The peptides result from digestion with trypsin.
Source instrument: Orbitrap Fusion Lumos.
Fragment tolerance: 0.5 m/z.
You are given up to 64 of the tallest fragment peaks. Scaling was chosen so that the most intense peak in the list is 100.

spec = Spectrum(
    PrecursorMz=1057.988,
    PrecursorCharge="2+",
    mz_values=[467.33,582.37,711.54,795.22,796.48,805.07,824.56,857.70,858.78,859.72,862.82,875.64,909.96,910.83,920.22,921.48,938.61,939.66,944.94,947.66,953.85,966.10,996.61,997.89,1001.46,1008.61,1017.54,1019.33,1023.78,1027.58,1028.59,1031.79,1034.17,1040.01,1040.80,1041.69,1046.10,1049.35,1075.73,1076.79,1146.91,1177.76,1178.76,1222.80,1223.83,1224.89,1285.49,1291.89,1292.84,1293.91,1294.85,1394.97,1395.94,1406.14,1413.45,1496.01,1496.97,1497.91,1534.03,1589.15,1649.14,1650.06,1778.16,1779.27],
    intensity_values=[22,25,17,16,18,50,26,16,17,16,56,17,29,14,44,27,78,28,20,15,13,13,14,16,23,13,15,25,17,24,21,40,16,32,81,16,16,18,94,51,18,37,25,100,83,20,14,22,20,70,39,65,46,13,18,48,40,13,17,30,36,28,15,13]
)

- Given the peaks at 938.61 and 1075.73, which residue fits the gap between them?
  The gap comes to 137.12. The residue that fits is histidine (H), residue mass 137.06.

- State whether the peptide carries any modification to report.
  Modifications to report: none.

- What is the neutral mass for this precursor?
  First m/z − 1.00728, then × 2: 2113.961 Da.

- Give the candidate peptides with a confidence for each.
  LYDDLTTAFHNLEDEYR
Match confidence: near certain, 99%

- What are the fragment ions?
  [(1222.80, "y9"), (1075.73, "y8"), (1223.83, "y9 M+1"), (1040.80, "b9"), (938.61, "y7"), (1293.91, "y10"), (1394.97, "y11"), (862.82, "y14++"), (1076.79, "y8 M+1"), (805.07, "y13++"), (1496.01, "y12"), (1395.94, "y11 M+1"), (920.22, "y15++"), (1496.97, "y12 M+1"), (1294.85, "y10 M+1"), (1177.76, "b10"), (1649.14, "b14"), (1650.06, "b14 M+1"), (939.66, "y7 M+1"), (824.56, "y6"), (1178.76, "b10 M+1"), (582.37, "y4"), (467.33, "y3"), (1291.89, "b11"), (1292.84, "b11 M+1"), (1049.35, "parent-H2O++"), (1534.03, "b13"), (711.54, "y5"), (875.64, "b8-H2O"), (1041.69, "b9 M+1"), (1778.16, "b15"), (1779.27, "b15 M+1")]